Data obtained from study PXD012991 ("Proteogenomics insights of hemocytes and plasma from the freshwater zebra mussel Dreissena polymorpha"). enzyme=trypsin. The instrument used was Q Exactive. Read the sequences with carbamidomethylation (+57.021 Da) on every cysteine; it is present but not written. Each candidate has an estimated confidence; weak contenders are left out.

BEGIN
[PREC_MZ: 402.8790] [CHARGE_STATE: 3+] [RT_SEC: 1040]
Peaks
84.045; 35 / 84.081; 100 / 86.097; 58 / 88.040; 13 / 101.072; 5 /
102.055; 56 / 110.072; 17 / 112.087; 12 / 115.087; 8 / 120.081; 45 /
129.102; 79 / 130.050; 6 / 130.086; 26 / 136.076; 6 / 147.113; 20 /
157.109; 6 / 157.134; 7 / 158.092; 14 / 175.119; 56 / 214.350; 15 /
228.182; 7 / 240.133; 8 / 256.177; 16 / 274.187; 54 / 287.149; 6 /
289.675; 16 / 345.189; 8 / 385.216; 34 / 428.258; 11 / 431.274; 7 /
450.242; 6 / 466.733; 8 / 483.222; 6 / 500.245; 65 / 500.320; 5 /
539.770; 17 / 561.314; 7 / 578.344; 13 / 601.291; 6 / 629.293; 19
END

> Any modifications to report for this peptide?
Modifications to report: none.

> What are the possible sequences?
RVEDEFRQK [99%]

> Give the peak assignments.
imm E-H2O (84.045), imm K-NH3 (84.081), imm D (88.040), imm Q (101.072), imm E (102.055), imm R-NH3 (112.087), b2-NH3 2+ (120.081), y1-H2O (129.102), y1-NH3 (130.086), y1 (147.113), a2 (228.182), b2 (256.177), y4 2+ (289.675), y5-H2O 2+ (345.189), b3 (385.216), y3 (431.274), b7 2+ (466.733), b4-NH3 (483.222), b4 (500.245), y4-NH3 (561.314), y4 (578.344), b5 (629.293)